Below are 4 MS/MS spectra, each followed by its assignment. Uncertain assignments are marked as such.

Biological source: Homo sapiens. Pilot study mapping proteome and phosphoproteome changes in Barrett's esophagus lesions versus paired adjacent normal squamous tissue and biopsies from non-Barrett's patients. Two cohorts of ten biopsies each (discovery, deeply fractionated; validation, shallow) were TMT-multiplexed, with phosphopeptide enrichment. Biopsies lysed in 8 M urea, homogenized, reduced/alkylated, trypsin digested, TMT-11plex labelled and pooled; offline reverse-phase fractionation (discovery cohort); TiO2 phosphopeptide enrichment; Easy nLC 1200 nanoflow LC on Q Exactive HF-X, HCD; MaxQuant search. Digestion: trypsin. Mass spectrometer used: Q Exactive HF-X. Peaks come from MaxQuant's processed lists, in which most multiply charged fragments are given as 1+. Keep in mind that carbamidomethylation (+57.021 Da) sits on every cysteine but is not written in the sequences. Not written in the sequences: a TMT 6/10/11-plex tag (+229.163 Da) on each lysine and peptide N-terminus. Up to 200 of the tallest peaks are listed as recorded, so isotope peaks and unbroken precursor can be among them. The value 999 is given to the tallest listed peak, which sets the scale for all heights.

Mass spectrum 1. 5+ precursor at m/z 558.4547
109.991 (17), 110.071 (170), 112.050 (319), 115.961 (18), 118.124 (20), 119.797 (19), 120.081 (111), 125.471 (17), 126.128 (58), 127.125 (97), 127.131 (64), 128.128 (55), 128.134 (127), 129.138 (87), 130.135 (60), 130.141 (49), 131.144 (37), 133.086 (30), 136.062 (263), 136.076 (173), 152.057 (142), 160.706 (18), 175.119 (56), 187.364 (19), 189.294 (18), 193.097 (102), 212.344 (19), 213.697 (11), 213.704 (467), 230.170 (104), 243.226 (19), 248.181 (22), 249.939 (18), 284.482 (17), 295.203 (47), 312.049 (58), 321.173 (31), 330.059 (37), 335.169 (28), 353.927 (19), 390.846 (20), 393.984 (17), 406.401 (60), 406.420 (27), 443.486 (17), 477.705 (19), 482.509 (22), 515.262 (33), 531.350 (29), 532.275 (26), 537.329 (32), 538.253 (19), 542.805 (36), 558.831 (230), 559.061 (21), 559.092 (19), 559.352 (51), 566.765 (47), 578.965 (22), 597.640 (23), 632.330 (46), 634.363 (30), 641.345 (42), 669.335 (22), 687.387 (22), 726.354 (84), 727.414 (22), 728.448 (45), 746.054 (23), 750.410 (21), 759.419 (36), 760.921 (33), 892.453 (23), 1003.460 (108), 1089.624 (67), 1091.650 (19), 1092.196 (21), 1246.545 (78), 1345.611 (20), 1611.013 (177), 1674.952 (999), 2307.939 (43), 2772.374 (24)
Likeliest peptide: GMGGHGYGGAGDASSGFHGGHFVHM[+15.9949]R (toss-up, 60%); alternatively none of these (toss-up, 40%)
Explained peaks: immonium H at 110.071 | immonium F at 120.081 | reporter ion at 126.128 | reporter ion at 127.125 | reporter ion at 127.131 | reporter ion at 128.128 | reporter ion at 128.134 | reporter ion at 129.138 | reporter ion at 130.135 | reporter ion at 130.141 | reporter ion at 131.144 | immonium Y at 136.076 | y1 at 175.119 | intact tag at 230.170 | b5 2+ at 335.169 | b4 at 532.275 | b5 at 669.335 | b6 at 726.354 | y8-CH4SO at 892.453 | b9 at 1003.460 | b12 at 1246.545

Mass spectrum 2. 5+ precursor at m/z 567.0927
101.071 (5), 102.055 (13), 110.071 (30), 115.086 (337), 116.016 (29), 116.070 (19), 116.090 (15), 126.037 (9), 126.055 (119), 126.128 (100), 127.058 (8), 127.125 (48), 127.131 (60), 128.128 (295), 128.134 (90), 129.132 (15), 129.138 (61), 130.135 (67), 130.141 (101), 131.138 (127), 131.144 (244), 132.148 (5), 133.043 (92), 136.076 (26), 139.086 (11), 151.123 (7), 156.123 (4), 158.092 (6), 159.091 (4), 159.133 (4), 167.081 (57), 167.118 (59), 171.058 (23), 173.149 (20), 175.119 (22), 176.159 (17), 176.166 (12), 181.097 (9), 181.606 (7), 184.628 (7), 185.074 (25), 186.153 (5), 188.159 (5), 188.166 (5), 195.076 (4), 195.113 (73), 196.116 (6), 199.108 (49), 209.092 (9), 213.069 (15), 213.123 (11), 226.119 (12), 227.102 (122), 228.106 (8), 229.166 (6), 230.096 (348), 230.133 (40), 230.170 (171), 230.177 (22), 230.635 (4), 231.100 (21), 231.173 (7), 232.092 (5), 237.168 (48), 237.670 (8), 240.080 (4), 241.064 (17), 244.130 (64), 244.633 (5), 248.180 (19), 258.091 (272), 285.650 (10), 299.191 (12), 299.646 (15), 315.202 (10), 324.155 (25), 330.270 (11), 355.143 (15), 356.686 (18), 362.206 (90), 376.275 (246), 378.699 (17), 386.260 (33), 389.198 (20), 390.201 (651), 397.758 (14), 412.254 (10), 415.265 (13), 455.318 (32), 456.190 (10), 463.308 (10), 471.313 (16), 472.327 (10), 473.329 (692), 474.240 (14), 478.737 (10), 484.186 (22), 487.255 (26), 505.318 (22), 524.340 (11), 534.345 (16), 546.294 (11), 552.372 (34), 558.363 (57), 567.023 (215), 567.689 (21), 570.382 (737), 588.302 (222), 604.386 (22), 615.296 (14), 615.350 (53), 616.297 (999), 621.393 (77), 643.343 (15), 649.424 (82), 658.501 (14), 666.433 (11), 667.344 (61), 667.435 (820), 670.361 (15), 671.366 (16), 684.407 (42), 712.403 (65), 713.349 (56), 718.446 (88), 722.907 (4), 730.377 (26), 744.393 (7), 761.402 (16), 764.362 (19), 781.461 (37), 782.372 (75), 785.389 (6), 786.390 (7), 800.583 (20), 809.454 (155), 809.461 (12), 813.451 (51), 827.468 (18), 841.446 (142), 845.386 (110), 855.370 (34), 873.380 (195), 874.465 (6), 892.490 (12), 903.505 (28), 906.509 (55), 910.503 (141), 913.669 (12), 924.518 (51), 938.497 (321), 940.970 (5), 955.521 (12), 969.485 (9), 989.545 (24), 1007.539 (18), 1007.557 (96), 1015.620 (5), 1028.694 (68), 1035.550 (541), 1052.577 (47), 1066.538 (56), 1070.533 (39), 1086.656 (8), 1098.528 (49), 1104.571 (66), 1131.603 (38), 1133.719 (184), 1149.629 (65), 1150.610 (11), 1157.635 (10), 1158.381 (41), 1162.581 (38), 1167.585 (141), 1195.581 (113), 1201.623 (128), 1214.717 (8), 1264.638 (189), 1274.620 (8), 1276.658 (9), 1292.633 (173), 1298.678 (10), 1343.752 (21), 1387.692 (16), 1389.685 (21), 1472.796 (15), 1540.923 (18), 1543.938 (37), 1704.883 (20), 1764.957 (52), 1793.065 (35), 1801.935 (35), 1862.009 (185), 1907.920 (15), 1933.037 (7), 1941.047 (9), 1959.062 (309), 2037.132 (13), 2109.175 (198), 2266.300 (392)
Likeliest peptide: CPEPCPPPKCPEPCPPPK (near certain, 99%)
Elemental formula: C116[13C]12H202N27[15N]3O33S4 | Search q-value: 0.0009
Explained peaks: immonium E at 102.055 | reporter ion at 126.128 | reporter ion at 127.125 | reporter ion at 127.131 | reporter ion at 128.128 | reporter ion at 128.134 | reporter ion at 129.132 | reporter ion at 129.138 | reporter ion at 130.135 | reporter ion at 130.141 | reporter ion at 131.138 | reporter ion at 131.144 | reporter ion isotope at 132.148 | immonium C(cam) at 133.043 | int. PP-CO at 167.118 | int. PP at 195.113 | int. PP isotope at 196.116 | int. PE-CO at 199.108 | int. PE-H2O at 209.092 | int. PE at 227.102 | int. PE isotope at 228.106 | int. PC-CO at 230.096 | intact tag at 230.170 | y2 2+ at 237.168 | y2 2+ isotope at 237.670 | int. PC at 258.091 | int. PEP at 324.155 | int. PCP at 355.143 | a1 at 362.206 | y1 at 376.275 | b1 at 390.201 | y2-H2O at 455.318 | y2 at 473.329 | int. PEPC at 484.186 | b2 at 487.255 | y3-H2O at 552.372 | y3 at 570.382 | a3 at 588.302 | int. PKC at 615.350 | b3 at 616.297 | y4-H2O at 649.424 | y4 at 667.435 | int. PPKC at 712.403 | b4 at 713.349 | int. KCPE at 744.393 | b9 2+ at 761.402 | int. PPPKC at 809.454 | y5 at 827.468 | int. PKCPE at 841.446 | a5 at 845.386 | b5-H2O at 855.370 | b5 at 873.380 | y11-NH3 2+ at 874.465 | int. PCPPPK at 906.509 | y6 at 924.518 | int. PPKCPE at 938.497 | y7-H2O at 1035.550 | y8 at 1150.610 | y9-H2O at 1292.633 | y11 at 1764.957 | y12 at 1862.009 | b12 at 1907.920 | y13-H2O at 1941.047 | y13 at 1959.062

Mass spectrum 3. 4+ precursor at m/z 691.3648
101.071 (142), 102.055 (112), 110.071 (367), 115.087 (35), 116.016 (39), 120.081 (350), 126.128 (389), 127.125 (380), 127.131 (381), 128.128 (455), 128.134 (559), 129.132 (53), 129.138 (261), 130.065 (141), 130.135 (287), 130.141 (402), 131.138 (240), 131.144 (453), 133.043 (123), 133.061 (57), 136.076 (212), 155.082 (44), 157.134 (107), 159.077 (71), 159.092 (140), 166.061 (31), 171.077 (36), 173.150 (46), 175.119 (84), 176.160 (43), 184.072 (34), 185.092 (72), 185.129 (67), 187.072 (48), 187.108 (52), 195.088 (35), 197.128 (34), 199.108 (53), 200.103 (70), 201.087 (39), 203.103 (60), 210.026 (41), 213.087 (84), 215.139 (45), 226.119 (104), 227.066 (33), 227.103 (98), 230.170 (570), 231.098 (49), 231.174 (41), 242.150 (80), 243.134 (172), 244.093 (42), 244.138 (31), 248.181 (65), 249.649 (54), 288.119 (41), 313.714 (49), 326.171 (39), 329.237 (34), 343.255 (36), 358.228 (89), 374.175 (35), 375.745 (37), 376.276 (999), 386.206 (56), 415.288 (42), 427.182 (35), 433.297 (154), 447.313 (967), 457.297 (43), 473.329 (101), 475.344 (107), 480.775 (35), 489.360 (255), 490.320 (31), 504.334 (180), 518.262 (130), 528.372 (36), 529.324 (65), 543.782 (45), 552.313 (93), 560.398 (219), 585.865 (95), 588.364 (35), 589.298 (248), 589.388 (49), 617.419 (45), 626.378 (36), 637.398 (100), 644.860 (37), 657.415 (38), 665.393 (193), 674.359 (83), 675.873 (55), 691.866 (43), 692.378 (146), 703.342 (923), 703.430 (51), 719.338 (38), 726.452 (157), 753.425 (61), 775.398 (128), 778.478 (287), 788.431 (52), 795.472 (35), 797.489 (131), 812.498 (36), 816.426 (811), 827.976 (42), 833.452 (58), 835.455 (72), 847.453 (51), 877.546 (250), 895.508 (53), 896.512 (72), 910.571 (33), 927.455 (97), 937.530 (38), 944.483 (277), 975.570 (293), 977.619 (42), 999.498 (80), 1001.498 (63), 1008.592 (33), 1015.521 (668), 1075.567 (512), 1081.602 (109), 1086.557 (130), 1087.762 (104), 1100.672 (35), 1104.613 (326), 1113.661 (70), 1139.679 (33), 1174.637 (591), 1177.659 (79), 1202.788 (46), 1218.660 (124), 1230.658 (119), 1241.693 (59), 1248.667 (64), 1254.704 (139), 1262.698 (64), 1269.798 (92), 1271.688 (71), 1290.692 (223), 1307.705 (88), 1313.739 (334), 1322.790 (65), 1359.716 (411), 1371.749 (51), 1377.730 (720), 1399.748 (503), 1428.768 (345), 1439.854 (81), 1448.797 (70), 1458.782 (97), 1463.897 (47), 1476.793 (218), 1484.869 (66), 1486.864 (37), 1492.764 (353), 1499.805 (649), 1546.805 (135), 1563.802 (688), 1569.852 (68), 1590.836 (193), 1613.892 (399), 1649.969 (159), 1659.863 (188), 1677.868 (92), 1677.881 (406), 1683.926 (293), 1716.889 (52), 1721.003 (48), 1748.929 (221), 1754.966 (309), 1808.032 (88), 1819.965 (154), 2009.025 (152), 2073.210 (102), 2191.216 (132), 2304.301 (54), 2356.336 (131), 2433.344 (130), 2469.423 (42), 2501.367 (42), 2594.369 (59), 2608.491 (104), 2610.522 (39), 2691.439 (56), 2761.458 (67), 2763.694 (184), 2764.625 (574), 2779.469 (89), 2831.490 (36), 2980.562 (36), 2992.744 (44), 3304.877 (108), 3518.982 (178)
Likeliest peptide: QCANLQAAIADAEQRGEM[+15.9949]ALK (near certain, 99%)
Elemental formula: C109[13C]8H198N32[15N]2O38S2 | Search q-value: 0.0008
Explained peaks: immonium Q at 101.071 | immonium E at 102.055 | reporter ion at 126.128 | reporter ion at 127.125 | reporter ion at 127.131 | reporter ion at 128.128 | reporter ion at 128.134 | reporter ion at 129.132 | reporter ion at 129.138 | reporter ion at 130.135 | reporter ion at 130.141 | reporter ion at 131.138 | reporter ion at 131.144 | immonium C(cam) at 133.043 | intact tag at 230.170 | intact tag isotope at 231.174 | b1 at 358.228 | y1 at 376.276 | y2 at 489.360 | b2 at 518.262 | y3 at 560.398 | b3 at 589.298 | b4 at 703.342 | a5 at 788.431 | b5 at 816.426 | b6-NH3 at 927.455 | b6 at 944.483 | b7 at 1015.521 | b8 at 1086.557 | y8-CH4SO at 1113.661 | y8 at 1177.659 | y10-CH4SO at 1313.739 | y10-H2O at 1359.716 | y10 at 1377.730 | y11-CH4SO at 1428.768 | y11 at 1492.764 | y12-CH4SO at 1499.805 | y12 at 1563.802 | y13-NH3 at 1659.863 | y14-CH4SO at 1683.926 | y15-CH4SO at 1754.966

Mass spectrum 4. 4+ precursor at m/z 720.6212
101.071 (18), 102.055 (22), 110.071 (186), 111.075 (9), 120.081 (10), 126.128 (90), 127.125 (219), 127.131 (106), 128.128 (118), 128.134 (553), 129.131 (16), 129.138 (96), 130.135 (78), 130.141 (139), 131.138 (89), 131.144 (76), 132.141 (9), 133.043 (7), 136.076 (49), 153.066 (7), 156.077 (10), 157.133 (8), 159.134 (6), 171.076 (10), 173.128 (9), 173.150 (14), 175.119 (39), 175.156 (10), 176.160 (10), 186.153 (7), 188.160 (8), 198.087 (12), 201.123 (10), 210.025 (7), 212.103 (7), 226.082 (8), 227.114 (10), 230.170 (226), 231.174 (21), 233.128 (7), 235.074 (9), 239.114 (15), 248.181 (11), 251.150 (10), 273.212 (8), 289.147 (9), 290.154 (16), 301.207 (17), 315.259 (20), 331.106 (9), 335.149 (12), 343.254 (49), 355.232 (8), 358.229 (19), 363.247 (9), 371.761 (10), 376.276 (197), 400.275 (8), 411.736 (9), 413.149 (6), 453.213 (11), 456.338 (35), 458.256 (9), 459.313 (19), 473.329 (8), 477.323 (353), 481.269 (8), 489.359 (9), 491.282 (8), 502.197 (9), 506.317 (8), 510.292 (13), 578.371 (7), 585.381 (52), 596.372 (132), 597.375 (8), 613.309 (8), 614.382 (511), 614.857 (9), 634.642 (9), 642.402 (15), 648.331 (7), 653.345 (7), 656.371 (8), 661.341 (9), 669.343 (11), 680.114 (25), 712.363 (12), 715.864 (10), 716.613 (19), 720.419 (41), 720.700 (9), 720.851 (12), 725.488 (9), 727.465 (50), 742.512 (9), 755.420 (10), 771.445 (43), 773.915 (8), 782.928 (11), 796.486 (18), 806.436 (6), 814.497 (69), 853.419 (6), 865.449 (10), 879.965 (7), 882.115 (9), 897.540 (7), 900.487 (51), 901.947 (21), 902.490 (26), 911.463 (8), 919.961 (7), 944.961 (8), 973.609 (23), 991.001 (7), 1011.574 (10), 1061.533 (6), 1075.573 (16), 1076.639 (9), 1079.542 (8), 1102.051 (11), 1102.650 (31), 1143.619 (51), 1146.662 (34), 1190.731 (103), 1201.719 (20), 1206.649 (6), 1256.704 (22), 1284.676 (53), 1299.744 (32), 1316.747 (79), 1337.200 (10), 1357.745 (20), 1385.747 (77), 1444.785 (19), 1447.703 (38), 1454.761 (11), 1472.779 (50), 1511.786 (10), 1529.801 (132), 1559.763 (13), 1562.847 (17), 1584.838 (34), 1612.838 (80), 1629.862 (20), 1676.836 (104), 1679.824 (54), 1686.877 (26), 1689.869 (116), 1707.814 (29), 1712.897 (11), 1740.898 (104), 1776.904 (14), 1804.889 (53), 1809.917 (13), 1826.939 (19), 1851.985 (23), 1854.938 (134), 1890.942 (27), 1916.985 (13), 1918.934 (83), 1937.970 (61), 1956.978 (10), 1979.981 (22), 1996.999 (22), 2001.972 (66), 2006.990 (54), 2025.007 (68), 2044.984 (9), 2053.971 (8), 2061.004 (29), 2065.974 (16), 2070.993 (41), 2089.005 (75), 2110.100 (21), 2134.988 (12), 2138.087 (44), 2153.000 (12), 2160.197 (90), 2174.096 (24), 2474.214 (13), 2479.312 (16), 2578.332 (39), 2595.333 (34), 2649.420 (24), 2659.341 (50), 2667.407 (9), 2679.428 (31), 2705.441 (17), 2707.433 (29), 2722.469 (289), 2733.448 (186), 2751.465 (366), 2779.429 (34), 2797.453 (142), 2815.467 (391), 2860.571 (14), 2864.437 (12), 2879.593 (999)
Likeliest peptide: LLEGEESRLESGM[+15.9949]QNM[+15.9949]SIHTK (near certain, 99%)
Elemental formula: C114[13C]8H205N31[15N]2O42S2 | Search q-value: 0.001
Explained peaks: immonium Q at 101.071 | immonium E at 102.055 | immonium H at 110.071 | immonium H isotope at 111.075 | reporter ion at 126.128 | reporter ion at 127.125 | reporter ion at 127.131 | reporter ion at 128.128 | reporter ion at 128.134 | reporter ion at 129.131 | reporter ion at 129.138 | reporter ion at 130.135 | reporter ion at 130.141 | reporter ion at 131.138 | reporter ion at 131.144 | reporter ion isotope at 132.141 | intact tag at 230.170 | intact tag isotope at 231.174 | a1 at 315.259 | b1 at 343.254 | y4-H2O 2+ at 355.232 | y1 at 376.276 | b2 at 456.338 | y2-H2O at 459.313 | y2 at 477.323 | y6 2+ at 481.269 | b3 at 585.381 | y3-H2O at 596.372 | y3-H2O isotope at 597.375 | y3 at 614.382 | b4 at 642.402 | y4 at 727.465 | b5 at 771.445 | y5-H2O at 796.486 | y5 at 814.497 | y6-CH4SO at 897.540 | b6 at 900.487 | y7-CH4SO at 1011.574 | y7 at 1075.573 | b8 at 1143.619 | b9 at 1256.704 | a10 at 1357.745 | b10 at 1385.747 | a11 at 1444.785 | b11-H2O at 1454.761 | b11 at 1472.779 | b12-H2O at 1511.786 | b12 at 1529.801 | y12-CH4SO at 1559.763 | b13-CH4SO at 1612.838 | b13 at 1676.836 | b14-CH4SO at 1740.898 | a14 at 1776.904 | b14 at 1804.889 | b15-CH4SO at 1854.938 | a15 at 1890.942 | b15 at 1918.934 | y15 at 1979.981 | b16-CH4SO at 2001.972 | b16 at 2065.974 | b17-CH4SO at 2089.005 | b17-H2O at 2134.988 | b17 at 2153.000